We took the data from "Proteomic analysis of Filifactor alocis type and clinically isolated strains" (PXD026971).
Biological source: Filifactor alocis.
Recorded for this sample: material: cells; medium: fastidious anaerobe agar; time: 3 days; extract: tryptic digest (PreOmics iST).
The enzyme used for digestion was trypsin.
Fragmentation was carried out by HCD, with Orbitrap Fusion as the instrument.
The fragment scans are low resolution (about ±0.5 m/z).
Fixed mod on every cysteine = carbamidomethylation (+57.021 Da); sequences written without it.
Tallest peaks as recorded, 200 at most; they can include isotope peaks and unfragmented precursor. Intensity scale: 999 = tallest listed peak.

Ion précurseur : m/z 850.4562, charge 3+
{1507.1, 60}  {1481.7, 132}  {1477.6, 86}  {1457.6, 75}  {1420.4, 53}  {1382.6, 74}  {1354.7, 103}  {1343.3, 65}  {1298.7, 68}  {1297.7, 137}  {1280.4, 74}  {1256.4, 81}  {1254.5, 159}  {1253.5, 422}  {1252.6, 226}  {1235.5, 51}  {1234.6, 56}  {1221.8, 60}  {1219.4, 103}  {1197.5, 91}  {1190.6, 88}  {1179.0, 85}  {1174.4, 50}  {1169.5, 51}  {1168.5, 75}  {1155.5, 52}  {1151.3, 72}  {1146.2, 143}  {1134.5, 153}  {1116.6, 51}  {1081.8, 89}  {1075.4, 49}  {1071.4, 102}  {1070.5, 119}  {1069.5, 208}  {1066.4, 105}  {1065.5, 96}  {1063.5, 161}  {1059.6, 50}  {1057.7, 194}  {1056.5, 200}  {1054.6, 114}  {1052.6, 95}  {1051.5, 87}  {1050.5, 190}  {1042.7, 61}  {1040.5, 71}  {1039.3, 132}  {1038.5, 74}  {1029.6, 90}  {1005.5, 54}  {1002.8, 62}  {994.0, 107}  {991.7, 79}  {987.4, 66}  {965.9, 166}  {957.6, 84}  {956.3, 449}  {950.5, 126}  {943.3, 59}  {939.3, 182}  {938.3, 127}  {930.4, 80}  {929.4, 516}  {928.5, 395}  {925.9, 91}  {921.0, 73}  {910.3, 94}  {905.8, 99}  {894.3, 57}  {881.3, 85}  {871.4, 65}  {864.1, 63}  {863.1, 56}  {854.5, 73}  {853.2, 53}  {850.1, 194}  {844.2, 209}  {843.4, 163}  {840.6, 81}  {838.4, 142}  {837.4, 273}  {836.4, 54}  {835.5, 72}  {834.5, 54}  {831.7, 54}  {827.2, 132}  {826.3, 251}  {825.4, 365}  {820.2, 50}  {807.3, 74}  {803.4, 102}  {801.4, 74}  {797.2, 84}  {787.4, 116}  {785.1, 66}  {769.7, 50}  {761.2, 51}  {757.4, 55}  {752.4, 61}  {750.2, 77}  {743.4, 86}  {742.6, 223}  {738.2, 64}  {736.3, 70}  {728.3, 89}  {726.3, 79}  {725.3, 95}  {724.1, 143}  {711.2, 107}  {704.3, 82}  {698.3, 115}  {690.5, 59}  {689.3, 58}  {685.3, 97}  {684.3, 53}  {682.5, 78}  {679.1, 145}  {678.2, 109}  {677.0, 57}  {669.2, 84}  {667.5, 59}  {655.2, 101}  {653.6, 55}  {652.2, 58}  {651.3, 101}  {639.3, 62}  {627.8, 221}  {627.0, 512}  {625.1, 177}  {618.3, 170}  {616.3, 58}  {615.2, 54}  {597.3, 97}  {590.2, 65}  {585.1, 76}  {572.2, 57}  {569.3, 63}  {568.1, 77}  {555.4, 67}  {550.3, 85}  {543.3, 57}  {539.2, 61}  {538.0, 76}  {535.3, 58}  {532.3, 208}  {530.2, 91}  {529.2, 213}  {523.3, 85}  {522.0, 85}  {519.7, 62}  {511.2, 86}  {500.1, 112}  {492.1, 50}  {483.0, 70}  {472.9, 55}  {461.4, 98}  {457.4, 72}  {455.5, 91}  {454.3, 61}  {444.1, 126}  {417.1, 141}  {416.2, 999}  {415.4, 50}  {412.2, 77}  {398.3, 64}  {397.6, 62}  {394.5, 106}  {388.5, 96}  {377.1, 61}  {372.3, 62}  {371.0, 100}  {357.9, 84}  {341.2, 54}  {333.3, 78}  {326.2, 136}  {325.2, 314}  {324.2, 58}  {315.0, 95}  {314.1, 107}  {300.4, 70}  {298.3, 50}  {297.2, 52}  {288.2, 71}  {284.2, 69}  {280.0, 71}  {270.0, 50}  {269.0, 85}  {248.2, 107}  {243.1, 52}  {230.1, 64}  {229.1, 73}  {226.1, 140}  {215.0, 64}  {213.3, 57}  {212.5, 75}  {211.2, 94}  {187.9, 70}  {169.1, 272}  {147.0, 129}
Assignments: y4 at 416.2; y13^2 at 627.0; b10 at 956.3; y10 at 928.5; b9-18 at 825.4; b9-18 M+1 at 826.3; y13 at 1252.6; y5 at 529.2; b11 at 1069.5; y11 at 1056.5; b9 at 843.4; y4 M+1 at 417.1; b13 at 1297.7; y1 at 147.0; b11 M+1 at 1070.5; b7-17 or b14^2 at 698.3; b5 at 500.1; y2 at 248.2; b3 at 314.1; y7 at 685.3; y5 M+1 at 530.2; y11-18 at 1038.5; b13 M+1 at 1298.7; y9 at 871.4; b2 at 215.0; y12 at 1155.5
Plausible peptides:
  N[Deamidated]VVDANTAGIIVEPVQGEGGVIPATK: good
Molecular formula: C111H185N29O39
Precursor mass error: +3.3 ppm
Bond coverage: 16 of 25
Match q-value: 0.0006
Protein: Acetylornithine aminotransferase (argD, D6GTY0)
Protein's organism: Filifactor alocis
Order taken from the database: N1-V2, D4-A5, N6-G9, V12-E13, E18-G19, G20-V21, P23-A24